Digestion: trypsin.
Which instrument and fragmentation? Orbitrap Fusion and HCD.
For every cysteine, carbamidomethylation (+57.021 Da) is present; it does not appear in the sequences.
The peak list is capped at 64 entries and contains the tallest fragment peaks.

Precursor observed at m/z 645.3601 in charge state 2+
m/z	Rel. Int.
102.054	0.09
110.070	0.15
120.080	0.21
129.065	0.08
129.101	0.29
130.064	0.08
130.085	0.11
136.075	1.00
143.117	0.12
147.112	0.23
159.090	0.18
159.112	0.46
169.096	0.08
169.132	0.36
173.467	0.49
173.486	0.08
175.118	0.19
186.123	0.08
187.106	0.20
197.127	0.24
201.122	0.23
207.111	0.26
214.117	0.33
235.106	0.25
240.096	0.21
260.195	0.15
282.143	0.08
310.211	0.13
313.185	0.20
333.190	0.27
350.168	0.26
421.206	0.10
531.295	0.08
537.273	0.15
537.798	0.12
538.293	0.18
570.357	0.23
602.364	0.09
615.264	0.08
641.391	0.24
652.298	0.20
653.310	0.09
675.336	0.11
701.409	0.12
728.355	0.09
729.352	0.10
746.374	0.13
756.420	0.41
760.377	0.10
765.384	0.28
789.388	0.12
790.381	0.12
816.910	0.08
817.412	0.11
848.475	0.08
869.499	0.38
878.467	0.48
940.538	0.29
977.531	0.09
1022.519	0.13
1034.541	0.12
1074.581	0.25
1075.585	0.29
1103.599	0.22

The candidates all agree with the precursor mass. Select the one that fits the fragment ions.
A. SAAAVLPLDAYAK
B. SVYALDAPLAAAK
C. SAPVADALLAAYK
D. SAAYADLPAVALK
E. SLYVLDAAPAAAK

Best fit: B
Match counts for b and y ions: 1 for A, 10 for B, 1 for C, 3 for D and 2 for E.

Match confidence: secure, 99%
Peaks accounted for: 147.112 -> y1 | 570.357 -> y6 | 641.391 -> y7 | 756.420 -> y8 | 869.499 -> y9 | 940.538 -> y10 | 1103.599 -> y11 | 187.106 -> b2 | 350.168 -> b3 | 421.206 -> b4 | 129.101 -> y1-H2O | 130.085 -> y1-NH3 | 201.122 -> y2-NH3 | 169.096 -> b2-H2O | 159.112 -> a2 | 136.075 -> Y immonium
Looks chimeric with: VNPVLLDYAQR/2 at m/z 644.36, with 175.118 -> y1 | 214.117 -> b2 | 537.273 -> y4 | 652.298 -> y5 | 765.384 -> y6 | 878.467 -> y7 | 977.531 -> y8 | 1074.581 -> y9